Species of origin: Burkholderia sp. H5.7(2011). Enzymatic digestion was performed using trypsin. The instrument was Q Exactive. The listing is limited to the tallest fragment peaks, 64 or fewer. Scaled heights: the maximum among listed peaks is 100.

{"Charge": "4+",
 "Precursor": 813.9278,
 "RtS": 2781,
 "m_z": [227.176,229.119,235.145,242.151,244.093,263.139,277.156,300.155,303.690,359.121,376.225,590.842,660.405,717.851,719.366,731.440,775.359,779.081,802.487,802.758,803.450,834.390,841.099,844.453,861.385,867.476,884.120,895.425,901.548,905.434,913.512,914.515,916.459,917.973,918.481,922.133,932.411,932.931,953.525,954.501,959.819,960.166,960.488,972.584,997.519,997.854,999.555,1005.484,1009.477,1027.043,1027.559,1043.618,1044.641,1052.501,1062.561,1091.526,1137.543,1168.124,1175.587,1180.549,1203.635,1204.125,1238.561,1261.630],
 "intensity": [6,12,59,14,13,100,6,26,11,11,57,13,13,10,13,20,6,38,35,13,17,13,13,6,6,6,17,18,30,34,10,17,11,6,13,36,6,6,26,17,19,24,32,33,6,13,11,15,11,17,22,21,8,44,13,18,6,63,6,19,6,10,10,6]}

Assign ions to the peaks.
660.405 [y6], 731.440 [y7 +A], 802.487 [y8 +A], 901.548 [y9 +V], 972.584 [y10 +A], 1043.618 [y11 +A], 590.842 [y12^2 +H], 867.476 [y17^2], 953.525 [y19^2 +AT], 1027.043 [y20^2 +F], 1062.561 [y21^2 +A], 1168.124 [y23^2 +PN], 779.081 [y23^3], 1203.635 [y24^2 +A], 802.758 [y24^3], 841.099 [y25^3 +D], 884.120 [y26^3 +E], 922.133 [y27^3 +N], 959.819 [y28^3 +I], 997.519 [y29^3 +L], 263.139 [b2 +VY], 376.225 [b3 +L], 1261.630 [b24^2], 235.145 [a2], 227.176 [int(LI)], 242.151 [int(AAV)], 244.093 [int(NE)], 277.156 [int(YL)], 359.121 [int(NED)], 997.854 [y29^3 iso1]

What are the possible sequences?
1. VYLINEDAPNAFATGRNPEHAAVAATTGILR	0.99

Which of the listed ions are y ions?
y6, y7, y8, y9, y10, y11, y12, y17, y19, y20, y21, y23, y24, y25, y26, y27, y28 and y29.